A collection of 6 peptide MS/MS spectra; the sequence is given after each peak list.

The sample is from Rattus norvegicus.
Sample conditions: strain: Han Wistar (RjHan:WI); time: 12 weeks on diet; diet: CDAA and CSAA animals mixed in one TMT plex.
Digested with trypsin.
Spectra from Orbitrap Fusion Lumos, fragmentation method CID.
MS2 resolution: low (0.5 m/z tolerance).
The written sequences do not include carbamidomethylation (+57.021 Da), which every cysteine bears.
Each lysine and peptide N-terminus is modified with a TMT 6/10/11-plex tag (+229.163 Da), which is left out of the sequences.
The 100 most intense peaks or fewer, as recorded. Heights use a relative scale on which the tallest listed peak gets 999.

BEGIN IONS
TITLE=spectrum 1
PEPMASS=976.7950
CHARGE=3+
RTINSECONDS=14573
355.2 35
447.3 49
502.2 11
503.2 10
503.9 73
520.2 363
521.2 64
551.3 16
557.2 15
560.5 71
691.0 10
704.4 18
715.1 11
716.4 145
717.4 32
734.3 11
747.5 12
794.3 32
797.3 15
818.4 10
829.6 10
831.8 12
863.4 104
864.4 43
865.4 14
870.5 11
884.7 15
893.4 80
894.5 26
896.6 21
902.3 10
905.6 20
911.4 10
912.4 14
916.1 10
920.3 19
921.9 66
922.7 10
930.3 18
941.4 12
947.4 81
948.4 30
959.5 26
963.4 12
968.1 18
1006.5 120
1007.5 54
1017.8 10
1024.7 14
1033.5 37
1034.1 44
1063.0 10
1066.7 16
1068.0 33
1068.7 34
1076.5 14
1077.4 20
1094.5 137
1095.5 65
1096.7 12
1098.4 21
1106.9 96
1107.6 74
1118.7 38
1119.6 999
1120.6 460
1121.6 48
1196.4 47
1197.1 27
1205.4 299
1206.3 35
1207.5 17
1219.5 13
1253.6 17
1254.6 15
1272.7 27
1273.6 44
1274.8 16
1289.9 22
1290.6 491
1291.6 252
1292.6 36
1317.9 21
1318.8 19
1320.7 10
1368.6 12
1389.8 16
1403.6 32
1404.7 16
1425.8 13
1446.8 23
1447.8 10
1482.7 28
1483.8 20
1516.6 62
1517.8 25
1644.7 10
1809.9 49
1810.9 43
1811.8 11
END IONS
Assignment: SSEM(ox)NVLIPTEGGDFNEFPVPEQF
Estimated probability: 99%
Could also be: nothing close
Chemical formula: C128[13C]4H195N28[15N]O44S
Backbone bonds with an ion: 8 of 23
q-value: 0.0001
Order not fixed by the main ion series: S1-N5, P9-E11, G12-E17, P19-V20, P21-F24
Assignments:
y4	520.2
y4 M+1	521.2
y6	716.4
y6 M+1	717.4
b5	794.3
y7	863.4
y7 M+1	864.4
b6	893.4
b6 M+1	894.5
b7	1006.5
b7 M+1	1007.5
b17^2	1033.5
b18^2	1106.9
b8	1119.6
b8 M+1	1120.6
b20^2	1205.4
b11	1446.8
b11 M+1	1447.8
y13	1482.7
y13 M+1	1483.8
y16	1809.9
y16 M+1	1810.9

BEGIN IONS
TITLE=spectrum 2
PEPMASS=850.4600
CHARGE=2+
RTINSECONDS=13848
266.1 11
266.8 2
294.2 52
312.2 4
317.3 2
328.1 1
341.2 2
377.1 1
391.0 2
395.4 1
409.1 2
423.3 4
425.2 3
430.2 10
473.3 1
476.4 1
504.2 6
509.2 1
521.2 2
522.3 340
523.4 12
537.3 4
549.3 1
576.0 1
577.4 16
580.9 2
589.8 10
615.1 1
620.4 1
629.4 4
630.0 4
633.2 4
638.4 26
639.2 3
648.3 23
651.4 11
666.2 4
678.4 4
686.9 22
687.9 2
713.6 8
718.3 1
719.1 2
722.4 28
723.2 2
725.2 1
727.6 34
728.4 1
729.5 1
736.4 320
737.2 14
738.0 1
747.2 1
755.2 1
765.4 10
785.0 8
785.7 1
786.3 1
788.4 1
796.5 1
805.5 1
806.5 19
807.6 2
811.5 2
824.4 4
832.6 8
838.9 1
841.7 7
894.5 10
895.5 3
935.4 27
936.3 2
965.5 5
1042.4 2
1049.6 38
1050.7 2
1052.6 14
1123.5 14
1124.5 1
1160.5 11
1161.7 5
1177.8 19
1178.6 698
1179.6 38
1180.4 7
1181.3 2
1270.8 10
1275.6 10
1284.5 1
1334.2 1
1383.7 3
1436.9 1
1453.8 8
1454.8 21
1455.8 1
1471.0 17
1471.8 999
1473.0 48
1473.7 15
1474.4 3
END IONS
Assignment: SLFASAENEPPVPL
Estimated probability: 99%
Could also be: nothing close
Chemical formula: C75[13C]4H123N16[15N]O24
Backbone bonds with an ion: 5 of 13
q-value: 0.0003
Order not fixed by the main ion series: S1-A4, S5-E7, P10-V12, P13-L14
Assignments:
y5	522.3
y5 M+1	523.4
b4	648.3
b7	935.4
b7 M+1	936.3
b8	1049.6
b8 M+1	1050.7
b9	1178.6
b9 M+1	1179.6
b12-17	1454.8
b12-17 M+1	1455.8
b12	1471.8
b12 M+1	1473.0

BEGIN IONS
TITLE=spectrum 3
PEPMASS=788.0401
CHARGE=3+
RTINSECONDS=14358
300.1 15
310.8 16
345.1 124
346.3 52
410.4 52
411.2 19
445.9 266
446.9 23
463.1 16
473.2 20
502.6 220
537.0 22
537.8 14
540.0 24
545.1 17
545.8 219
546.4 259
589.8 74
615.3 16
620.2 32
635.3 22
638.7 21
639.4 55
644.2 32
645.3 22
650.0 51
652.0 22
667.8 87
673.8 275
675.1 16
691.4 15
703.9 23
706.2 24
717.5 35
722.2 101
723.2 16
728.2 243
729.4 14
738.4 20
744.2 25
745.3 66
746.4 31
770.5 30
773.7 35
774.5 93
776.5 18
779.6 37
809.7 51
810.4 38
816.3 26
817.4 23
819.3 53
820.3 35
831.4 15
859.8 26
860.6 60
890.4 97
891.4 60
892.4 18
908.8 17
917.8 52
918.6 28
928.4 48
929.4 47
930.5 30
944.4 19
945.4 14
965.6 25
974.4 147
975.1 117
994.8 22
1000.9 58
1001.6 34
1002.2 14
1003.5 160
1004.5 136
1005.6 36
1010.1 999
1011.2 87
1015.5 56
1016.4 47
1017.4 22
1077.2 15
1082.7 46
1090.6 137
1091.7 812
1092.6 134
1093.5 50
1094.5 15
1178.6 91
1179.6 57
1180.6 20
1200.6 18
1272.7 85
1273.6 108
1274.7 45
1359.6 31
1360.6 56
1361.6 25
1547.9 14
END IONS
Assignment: ENM(ox)AQALSPDMLATDLAYY
Estimated probability: 90%
Could also be: nothing close
Chemical formula: C100[13C]4H161N22[15N]O35S2
Backbone bonds with an ion: 13 of 18
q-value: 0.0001
Order not fixed by the main ion series: E1-N2, A4-Q5, P9-D10, D15-L16
Assignments:
y2	345.1
b6^2	445.9
b2	473.2
b7^2	502.6
b8^2	545.8
b3	620.2
y5	644.2
b10^2	652.0
b11^2	717.5
y6	745.3
y6 M+1	746.4
y7	816.3
b5	819.3
b5 M+1	820.3
b6	890.4
b6 M+1	891.4
b16^2	974.4
b7	1003.5
b8	1090.6
y11	1272.7
y12	1359.6

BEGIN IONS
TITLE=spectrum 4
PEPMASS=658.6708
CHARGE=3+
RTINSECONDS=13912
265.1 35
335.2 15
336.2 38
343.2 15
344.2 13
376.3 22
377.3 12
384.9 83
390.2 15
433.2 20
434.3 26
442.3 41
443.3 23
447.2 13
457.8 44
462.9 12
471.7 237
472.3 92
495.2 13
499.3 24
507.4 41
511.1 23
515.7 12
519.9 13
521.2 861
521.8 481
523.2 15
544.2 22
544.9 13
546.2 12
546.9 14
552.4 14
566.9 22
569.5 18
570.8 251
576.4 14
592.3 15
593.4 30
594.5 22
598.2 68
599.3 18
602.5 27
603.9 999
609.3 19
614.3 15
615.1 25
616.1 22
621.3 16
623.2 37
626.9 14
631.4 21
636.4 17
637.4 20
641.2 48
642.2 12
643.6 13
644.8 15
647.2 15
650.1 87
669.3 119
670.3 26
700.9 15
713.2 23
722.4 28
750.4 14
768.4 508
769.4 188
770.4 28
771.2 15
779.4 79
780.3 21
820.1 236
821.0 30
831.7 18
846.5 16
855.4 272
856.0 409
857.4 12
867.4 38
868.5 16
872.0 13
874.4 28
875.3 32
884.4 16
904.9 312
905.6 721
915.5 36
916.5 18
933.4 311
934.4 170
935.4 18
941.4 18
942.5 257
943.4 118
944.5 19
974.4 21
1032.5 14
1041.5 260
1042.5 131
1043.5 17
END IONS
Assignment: SYIEGYVPSQADVAVF
Estimated probability: 90%
Could also be: nothing close
Chemical formula: C89[13C]4H137N18[15N]O28
Backbone bonds with an ion: 8 of 15
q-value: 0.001
Order not fixed by the main ion series: S1-I3, P8-V13
Assignments:
y2	265.1
y3	336.2
b6^2	471.7
b7^2	521.2
b3	593.4
b4	722.4
b5	779.4
b5 M+1	780.3
b13^2	820.1
b14^2	855.4
b15^2	904.9
y9	933.4
y9 M+1	934.4
b6	942.5
b6 M+1	943.4
b7	1041.5
b7 M+1	1042.5

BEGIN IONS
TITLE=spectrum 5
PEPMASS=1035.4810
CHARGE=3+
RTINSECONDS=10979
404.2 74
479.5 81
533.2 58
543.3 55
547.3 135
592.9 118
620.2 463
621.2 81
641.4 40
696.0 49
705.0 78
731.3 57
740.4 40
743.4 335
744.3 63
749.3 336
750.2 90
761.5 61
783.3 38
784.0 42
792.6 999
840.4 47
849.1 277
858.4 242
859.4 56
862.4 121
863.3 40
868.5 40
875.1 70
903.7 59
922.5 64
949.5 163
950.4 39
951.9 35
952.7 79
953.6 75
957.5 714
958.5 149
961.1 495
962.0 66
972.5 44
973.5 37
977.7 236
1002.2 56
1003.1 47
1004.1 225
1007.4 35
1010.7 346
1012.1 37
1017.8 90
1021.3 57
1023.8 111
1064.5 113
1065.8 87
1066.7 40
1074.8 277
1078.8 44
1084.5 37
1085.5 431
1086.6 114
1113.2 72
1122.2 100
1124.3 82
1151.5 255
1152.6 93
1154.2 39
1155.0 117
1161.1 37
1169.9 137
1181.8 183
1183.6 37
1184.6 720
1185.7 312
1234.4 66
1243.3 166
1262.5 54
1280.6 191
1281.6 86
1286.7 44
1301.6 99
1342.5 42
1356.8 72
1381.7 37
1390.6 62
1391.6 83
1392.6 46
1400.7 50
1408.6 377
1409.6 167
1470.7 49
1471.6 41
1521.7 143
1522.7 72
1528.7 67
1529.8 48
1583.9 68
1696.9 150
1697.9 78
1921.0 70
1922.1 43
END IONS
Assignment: SDDPVDVQVN(deam)GNLIQESDSLESEDNR
Estimated probability: 85%
Could also be: SDDPVDVQVNGN(deam)LIQESDSLESEDNR (prob. 10%)
Chemical formula: C123[13C]4H203N34[15N]O55
Backbone bonds with an ion: 19 of 25
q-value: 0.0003
Order not fixed by the main ion series: S1-D3, P4-V5, E23-R26
Assignments under the best match:
b7^2	479.5
y4	533.2
b3	547.3
b9^2	592.9
y5	620.2
y5 M+1	621.2
y12^2	705.0
y6-18	731.3
b5	743.4
b5 M+1	744.3
y6	749.3
y6 M+1	750.2
y13^2	761.5
b13^2	792.6
b14^2	849.1
b6	858.4
b6 M+1	859.4
y7	862.4
y7 M+1	863.3
y15^2	875.1
y16^2	903.7
y8	949.5
y8 M+1	950.4
y17-18^2	951.9
b7	957.5
b7 M+1	958.5
y17^2	961.1
b16^2	977.7
y18^2	1010.7
b17-18^2	1012.1
y9	1064.5
y19-18^2	1065.8
y19^2	1074.8
b18^2	1078.8
b8	1085.5
b8 M+1	1086.6
b19^2	1122.2
y20^2	1124.3
y10	1151.5
y10 M+1	1152.6
b20-18^2	1169.9
y21^2	1181.8
b9	1184.6
b9 M+1	1185.7
b21^2	1243.3
y11-18	1262.5
y11	1280.6
y11 M+1	1281.6
b22^2	1286.7
b11	1356.8
y12-18	1390.6
y12-17	1391.6
y12-17 M+1	1392.6
y12	1408.6
y12 M+1	1409.6
b12	1470.7
b12 M+1	1471.6
y13	1521.7
y13 M+1	1522.7
b13	1583.9
b14	1696.9
b14 M+1	1697.9
y17	1921.0
y17 M+1	1922.1

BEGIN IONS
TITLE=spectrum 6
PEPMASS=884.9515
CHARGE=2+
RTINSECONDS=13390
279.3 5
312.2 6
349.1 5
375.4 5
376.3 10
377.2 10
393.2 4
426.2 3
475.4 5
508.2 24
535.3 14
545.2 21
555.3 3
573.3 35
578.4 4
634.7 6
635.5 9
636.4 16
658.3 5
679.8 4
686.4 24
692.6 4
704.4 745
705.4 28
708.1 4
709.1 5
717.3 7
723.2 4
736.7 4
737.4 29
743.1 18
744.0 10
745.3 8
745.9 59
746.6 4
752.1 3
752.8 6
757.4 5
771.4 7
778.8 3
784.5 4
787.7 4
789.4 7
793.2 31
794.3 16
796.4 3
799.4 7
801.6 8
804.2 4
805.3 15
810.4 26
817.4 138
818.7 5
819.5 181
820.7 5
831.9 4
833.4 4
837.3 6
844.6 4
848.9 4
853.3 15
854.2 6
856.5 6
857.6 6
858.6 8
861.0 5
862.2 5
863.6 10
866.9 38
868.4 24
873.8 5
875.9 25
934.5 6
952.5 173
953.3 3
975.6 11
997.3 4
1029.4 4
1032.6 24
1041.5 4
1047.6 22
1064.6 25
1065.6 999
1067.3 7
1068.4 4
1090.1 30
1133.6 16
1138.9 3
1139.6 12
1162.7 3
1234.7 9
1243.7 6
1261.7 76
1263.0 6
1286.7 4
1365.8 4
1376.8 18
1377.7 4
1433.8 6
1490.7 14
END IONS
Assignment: SSMTTGSALPVDGGFL
Estimated probability: 99%
Could also be: nothing close
Chemical formula: C74[13C]4H126N17[15N]O26S
Backbone bonds with an ion: 5 of 15
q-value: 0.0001
Order not fixed by the main ion series: S1-T5, G6-A8, P10-V11, D12-F15
Assignments:
y5	508.2
y7-18	686.4
y7	704.4
y7 M+1	705.4
b5	737.4
y8	817.4
b15^2	819.5
parent-18^2	875.9
b8	952.5
b8 M+1	953.3
y11	1032.6
b9-18	1047.6
b9	1065.6
b11	1261.7